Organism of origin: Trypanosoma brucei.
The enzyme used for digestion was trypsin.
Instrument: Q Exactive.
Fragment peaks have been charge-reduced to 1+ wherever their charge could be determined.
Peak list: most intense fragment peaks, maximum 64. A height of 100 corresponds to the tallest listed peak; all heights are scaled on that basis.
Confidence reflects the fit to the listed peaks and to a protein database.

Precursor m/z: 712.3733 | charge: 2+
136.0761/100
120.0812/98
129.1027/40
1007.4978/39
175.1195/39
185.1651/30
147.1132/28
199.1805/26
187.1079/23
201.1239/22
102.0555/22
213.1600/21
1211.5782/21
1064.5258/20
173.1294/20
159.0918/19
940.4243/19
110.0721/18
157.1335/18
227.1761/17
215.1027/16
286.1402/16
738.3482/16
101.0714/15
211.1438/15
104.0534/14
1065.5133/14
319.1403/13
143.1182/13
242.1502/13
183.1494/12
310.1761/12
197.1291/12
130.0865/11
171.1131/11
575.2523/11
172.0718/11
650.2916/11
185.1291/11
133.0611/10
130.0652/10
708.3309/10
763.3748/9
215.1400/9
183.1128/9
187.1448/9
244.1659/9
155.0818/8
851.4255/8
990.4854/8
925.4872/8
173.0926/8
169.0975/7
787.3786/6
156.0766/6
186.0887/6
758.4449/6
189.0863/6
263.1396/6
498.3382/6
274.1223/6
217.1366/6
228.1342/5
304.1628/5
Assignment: VLFGPFLC[Carbamidomethyl]SVER [firm]
Modified residues: carbamidomethylation on C8
Calculated mass: 1422.7330 Da
Bonds covered: 7 of 11
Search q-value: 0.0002
Source protein: MIF4G domain-containing protein (Tb09.160.3980, Q38F09)
Organism: Trypanosoma brucei
Residues the ladder does not order: V1-L2, P5-F6, C8-V10
Fragment annotation: 102.0555: E immonium; 120.0812: F immonium; 175.1195: y1; 185.1651: a2; 213.1600: b2; 304.1628: y2; 650.2916: y5; 763.3748: y6; 990.4854: y8-NH3; 1007.4978: y8; 1064.5258: y9; 1211.5782: y10